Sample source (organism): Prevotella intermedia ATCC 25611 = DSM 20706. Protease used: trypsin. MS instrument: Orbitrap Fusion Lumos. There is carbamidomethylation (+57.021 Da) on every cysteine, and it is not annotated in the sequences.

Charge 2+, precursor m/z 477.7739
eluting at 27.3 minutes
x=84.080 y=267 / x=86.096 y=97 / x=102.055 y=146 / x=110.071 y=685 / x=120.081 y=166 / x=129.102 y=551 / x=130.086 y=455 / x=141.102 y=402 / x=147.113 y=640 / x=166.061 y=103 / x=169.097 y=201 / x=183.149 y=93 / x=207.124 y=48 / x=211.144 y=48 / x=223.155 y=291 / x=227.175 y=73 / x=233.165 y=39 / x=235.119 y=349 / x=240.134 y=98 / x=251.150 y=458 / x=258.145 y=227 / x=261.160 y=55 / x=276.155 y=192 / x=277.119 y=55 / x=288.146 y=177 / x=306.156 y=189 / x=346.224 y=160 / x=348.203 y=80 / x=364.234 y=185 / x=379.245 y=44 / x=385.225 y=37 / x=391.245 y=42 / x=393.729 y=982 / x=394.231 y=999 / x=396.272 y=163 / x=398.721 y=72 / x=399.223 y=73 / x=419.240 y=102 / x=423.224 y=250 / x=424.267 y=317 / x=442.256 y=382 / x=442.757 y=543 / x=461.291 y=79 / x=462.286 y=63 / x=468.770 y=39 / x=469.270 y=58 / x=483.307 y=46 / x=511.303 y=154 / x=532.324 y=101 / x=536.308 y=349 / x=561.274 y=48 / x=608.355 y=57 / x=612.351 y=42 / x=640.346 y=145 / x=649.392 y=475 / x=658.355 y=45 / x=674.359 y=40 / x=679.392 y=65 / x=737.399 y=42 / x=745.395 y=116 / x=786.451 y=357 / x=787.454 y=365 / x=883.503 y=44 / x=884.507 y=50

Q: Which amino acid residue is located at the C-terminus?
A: Residue: lysine (K).

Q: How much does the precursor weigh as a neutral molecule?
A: It is 953.533 Da, since (m/z − 1.00728) × 2 gives that value.

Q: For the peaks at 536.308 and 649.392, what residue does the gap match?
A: The residue mass of leucine or isoleucine (L/I) is 113.084, which matches the gap of 113.084.

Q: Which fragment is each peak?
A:
- 147.113: y1 +K
- 276.155: y2 +E
- 423.224: y3 +F
- 536.308: y4 +L
- 649.392: y5 +L
- 786.451: y6 +H
- 393.729: y6^2
- 883.503: y7 +P
- 442.256: y7^2
- 169.097: b2 +AP
- 306.156: b3 +H
- 419.240: b4 +L
- 532.324: b5 +L
- 679.392: b6 +F
- 129.102: y1-H2O
- 130.086: y1-NH3
- 258.145: y2-H2O
- 288.146: b3-H2O
- 141.102: a2
- 391.245: a4
- 468.770: p-H2O^2
- 207.124: internal PH-CO
- 223.155: internal HL-CO
- 227.175: internal LL
- 233.165: internal LF-CO
- 235.119: internal PH
- 251.150: internal HL
- 261.160: internal LF
- 277.119: internal FE
- 348.203: internal PHL
- 364.234: internal HLL
- 461.291: internal PHLL
- 511.303: internal HLLF
- 608.355: internal PHLLF
- 737.399: internal PHLLFE
- 84.080: immonium K-NH3
- 86.096: immonium L/I
- 102.055: immonium E
- 110.071: immonium H
- 120.081: immonium F
- 394.231: y6^2 iso1
- 787.454: y6 iso1

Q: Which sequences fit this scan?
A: {"APHLLFEK": "99%"}

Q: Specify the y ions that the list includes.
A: y1, y2, y3, y4, y5, y6 and y7.

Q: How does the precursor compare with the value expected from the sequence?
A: The theoretical value, m/z 477.7740, yields a relative error of -0.2 ppm.

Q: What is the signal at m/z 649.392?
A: Peak m/z 649.392 -> y5: the last 5 residues (LLFEK), charge 1+.

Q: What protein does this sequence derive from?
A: Methionine--tRNA ligase (metG, A0A2M8TIC0), residues 540 to 547.